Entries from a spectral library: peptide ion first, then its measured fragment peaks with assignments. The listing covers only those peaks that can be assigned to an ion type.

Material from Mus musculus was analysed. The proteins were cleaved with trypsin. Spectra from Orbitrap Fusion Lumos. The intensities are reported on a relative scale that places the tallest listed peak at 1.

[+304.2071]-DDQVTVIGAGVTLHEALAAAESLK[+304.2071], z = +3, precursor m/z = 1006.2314
1. 110.071 | 0.45 [Imm-H]
2. 305.214 | 0.49 [whole tag]
3. 420.241 | 0.18 [b1]
4. 451.319 | 1.00 [y1]
5. 535.267 | 0.26 [b2]
6. 564.403 | 0.16 [y2]
7. 651.434 | 0.18 [y3]
8. 663.326 | 0.40 [b3]
9. 762.393 | 0.37 [b4]
10. 780.470 | 0.13 [y4]
11. 845.431 | 0.30 [b5-H2O]
12. 851.516 | 0.19 [y5]
13. 855.971 | 0.15 [b14^2]
14. 863.441 | 0.85 [b5]
15. 920.488 | 0.12 [b15^2]
16. 922.550 | 0.11 [y6]
17. 944.496 | 0.19 [b6-H2O]
18. 956.009 | 0.13 [b16^2]
19. 962.512 | 0.48 [b6]
20. 993.584 | 0.13 [y7]
21. 1012.555 | 0.11 [b17^2]
22. 1075.592 | 0.36 [b7]
23. 1132.618 | 0.15 [b8]
Reliability: very strong

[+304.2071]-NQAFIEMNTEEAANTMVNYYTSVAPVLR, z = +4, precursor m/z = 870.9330
1. 120.081 | 0.37 [Imm-F]
2. 136.076 | 0.38 [Imm-Y]
3. 169.133 | 0.06 [int PV-CO]
4. 175.119 | 0.20 [y1]
5. 197.128 | 0.07 [int PV]
6. 198.087 | 0.07 [int NT-H2O]
7. 214.118 | 0.05 [int VN]
8. 216.098 | 0.17 [int NT]
9. 243.134 | 0.08 [int IE]
10. 250.118 | 0.06 [int NY-CO]
11. 271.176 | 0.06 [y2-NH3]
12. 278.113 | 0.06 [int NY]
13. 305.214 | 0.15 [whole tag]
14. 419.257 | 0.09 [b1]
15. 467.297 | 0.10 [y4-NH3]
16. 484.324 | 0.35 [y4]
17. 547.316 | 0.25 [b2]
18. 555.361 | 0.48 [y5]
19. 590.357 | 0.06 [a3]
20. 618.353 | 0.77 [b3]
21. 654.430 | 0.19 [y6]
22. 737.427 | 0.10 [a4]
23. 741.462 | 0.36 [y7]
24. 765.421 | 1.00 [b4]
25. 842.509 | 0.61 [y8]
26. 878.505 | 0.44 [b5]
27. 1005.571 | 0.46 [y9]
28. 1007.547 | 0.52 [b6]
29. 1138.588 | 0.17 [b7]
30. 1168.635 | 0.18 [y10]
31. 1252.632 | 0.06 [b8]
32. 1282.677 | 0.32 [y11]
33. 1335.670 | 0.10 [b9-H2O]
34. 1381.746 | 0.16 [y12]
35. 1512.785 | 0.06 [y13]
36. 1594.744 | 0.09 [b11-NH3]
37. 1665.782 | 0.13 [b12-NH3]
Reliability: very strong

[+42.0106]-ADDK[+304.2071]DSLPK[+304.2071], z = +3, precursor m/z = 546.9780
1. 114.055 | 0.22 [b1]
2. 229.082 | 0.24 [b2]
3. 305.214 | 0.66 [whole tag]
4. 316.114 | 0.04 [a3]
5. 344.108 | 0.08 [b3]
6. 451.319 | 1.00 [y1]
7. 530.360 | 0.03 [y2-H2O]
8. 617.357 | 0.26 [int K[+304.2071]DS-H2O]
9. 635.368 | 0.10 [int K[+304.2071]DS]
10. 661.455 | 0.06 [y3]
11. 663.363 | 0.51 [int DDK[+304.2071]]
12. 750.394 | 0.05 [int DK[+304.2071]DS]
13. 776.410 | 0.18 [b4]
14. 778.389 | 0.30 [int DDK[+304.2071]D]
15. 891.436 | 0.38 [b5]
16. 950.473 | 0.13 [a6]
17. 960.457 | 0.64 [b6-H2O]
18. 978.468 | 0.27 [b6]
Reliability: very strong

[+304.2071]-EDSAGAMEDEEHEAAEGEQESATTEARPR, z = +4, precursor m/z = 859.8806
1. 110.071 | 0.45 [Imm-H]
2. 175.118 | 0.18 [y1]
3. 201.086 | 0.09 [int EA]
4. 239.113 | 0.09 [int EH-CO]
5. 249.097 | 0.11 [int EH-H2O]
6. 255.145 | 0.08 [y2-NH3]
7. 267.108 | 0.27 [int EH]
8. 272.171 | 0.33 [y2]
9. 376.117 | 0.09 [int MED]
10. 434.256 | 0.13 [b1]
11. 482.283 | 0.13 [y4-NH3]
12. 499.309 | 0.43 [y4]
13. 549.283 | 0.35 [b2]
14. 618.305 | 0.09 [b3-H2O]
15. 636.316 | 0.28 [b3]
16. 689.342 | 0.11 [b4-H2O]
17. 707.351 | 0.34 [b4]
18. 712.373 | 0.14 [y6-NH3]
19. 764.373 | 0.72 [b5]
20. 807.417 | 0.17 [a6]
21. 813.420 | 0.19 [y7-NH3]
22. 830.447 | 0.14 [y7]
23. 835.411 | 1.00 [b6]
24. 884.458 | 0.12 [y8-NH3]
25. 901.484 | 0.10 [y8]
26. 966.452 | 0.23 [b7]
27. 971.490 | 0.26 [y9-NH3]
28. 988.516 | 0.32 [y9]
29. 1095.494 | 0.14 [b8]
30. 1100.532 | 0.15 [y10-NH3]
31. 1210.521 | 0.17 [b9]
32. 1228.590 | 0.11 [y11-NH3]
33. 1245.616 | 0.24 [y11]
34. 1339.559 | 0.10 [b10]
35. 1431.681 | 0.55 [y13]
36. 1468.604 | 0.33 [b11]
37. 1560.722 | 0.15 [y14]
38. 1605.663 | 0.15 [b12]
39. 1631.760 | 0.45 [y15]
40. 1684.789 | 0.10 [y16-H2O]
41. 1702.797 | 0.89 [y16]
42. 1734.706 | 0.33 [b13]
43. 1805.742 | 0.14 [b14]
44. 1813.826 | 0.24 [y17-H2O]
45. 1831.840 | 0.73 [y17]
46. 1876.779 | 0.11 [b15]
47. 1968.897 | 0.64 [y18]
48. 2097.939 | 0.18 [y19]
49. 2208.972 | 0.15 [y20-H2O]
50. 2226.980 | 0.21 [y20]
51. 2342.010 | 0.29 [y21]
52. 2453.040 | 0.13 [y22-H2O]
53. 2471.052 | 0.22 [y22]
54. 2602.091 | 0.19 [y23]
55. 2730.151 | 0.20 [y25]
56. 2801.186 | 0.10 [y26]
57. 2888.220 | 0.09 [y27]
58. 3003.249 | 0.10 [y28]
59. 3436.512 | 0.31 [parent]
Reliability: very strong

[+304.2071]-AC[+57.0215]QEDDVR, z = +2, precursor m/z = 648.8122
1. 112.087 | 0.02 [Imm-R-NH3]
2. 158.092 | 0.06 [y1-NH3]
3. 175.119 | 0.26 [y1]
4. 256.176 | 0.01 [y2-H2O]
5. 257.161 | 0.06 [y2-NH3]
6. 274.187 | 1.00 [y2]
7. 289.096 | 0.04 [int C[+57.0215]Q]
8. 305.214 | 0.05 [whole tag]
9. 348.257 | 0.04 [a1]
10. 372.187 | 0.02 [y3-NH3]
11. 376.251 | 0.11 [b1]
12. 389.214 | 0.15 [y3]
13. 418.139 | 0.02 [int C[+57.0215]QE]
14. 487.215 | 0.01 [y4-NH3]
15. 488.162 | 0.01 [int QEDD]
16. 504.241 | 0.04 [y4]
17. 508.287 | 0.02 [a2]
18. 533.166 | 0.01 [int C[+57.0215]QED]
19. 536.282 | 0.06 [b2]
20. 633.284 | 0.01 [y5]
21. 636.345 | 0.01 [a3]
22. 664.340 | 0.03 [b3]
23. 761.341 | 0.02 [y6]
24. 793.382 | 0.02 [b4]
25. 904.345 | 0.01 [y7-NH3]
26. 908.409 | 0.04 [b5]
27. 921.372 | 0.03 [y7]
28. 1023.435 | 0.13 [b6]
Reliability: very strong